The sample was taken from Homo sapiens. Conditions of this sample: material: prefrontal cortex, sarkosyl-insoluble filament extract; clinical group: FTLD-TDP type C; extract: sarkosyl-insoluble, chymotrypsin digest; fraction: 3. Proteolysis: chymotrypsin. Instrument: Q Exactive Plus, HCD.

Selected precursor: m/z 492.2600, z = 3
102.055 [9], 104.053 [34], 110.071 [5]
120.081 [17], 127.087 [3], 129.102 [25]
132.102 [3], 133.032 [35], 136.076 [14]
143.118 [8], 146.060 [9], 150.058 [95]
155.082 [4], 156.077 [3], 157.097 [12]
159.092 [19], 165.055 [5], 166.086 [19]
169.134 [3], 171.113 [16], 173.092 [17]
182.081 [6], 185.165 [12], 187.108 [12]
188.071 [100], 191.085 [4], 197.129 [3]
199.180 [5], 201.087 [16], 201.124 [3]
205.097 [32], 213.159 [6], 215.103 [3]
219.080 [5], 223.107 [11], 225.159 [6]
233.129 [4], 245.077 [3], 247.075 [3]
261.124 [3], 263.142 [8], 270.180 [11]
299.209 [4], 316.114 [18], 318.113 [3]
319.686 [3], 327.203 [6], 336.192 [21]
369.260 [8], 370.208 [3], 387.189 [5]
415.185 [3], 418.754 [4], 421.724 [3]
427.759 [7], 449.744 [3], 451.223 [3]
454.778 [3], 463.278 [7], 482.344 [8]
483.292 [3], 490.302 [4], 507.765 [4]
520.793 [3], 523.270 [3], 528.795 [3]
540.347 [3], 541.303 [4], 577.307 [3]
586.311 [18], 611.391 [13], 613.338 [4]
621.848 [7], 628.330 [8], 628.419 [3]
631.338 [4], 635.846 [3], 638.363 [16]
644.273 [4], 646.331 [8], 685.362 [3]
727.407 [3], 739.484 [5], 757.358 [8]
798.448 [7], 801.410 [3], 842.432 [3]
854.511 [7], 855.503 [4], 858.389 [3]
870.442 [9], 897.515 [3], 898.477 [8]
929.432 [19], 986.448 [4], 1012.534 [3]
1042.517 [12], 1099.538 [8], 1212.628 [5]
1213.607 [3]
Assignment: RIVLEKDAMDVW
Probability correct: 0.99
Precursor error: -4.6 ppm; Intensity explained: 19%; Bonds covered: 9 of 11; Source protein: Fas apoptotic inhibitory molecule 1 (FAIM, Q9NVQ4); Species: Homo sapiens; Observed mass: 1473.758 Da; Order taken from the database: R1-V3
Marked peaks:
imm(E): 102.06
imm(M): 104.05
b2-NH3^2: 127.09
imm(W): 159.09
y1: 205.10
b3: 369.26
b7-H2O^2: 418.75
b7^2: 427.76
b8^2: 463.28
b4: 482.34
b9^2: 528.80
b10-H2O^2: 577.31
b10^2: 586.31
b5: 611.39
b11^2: 635.85
b6: 739.48
b7: 854.51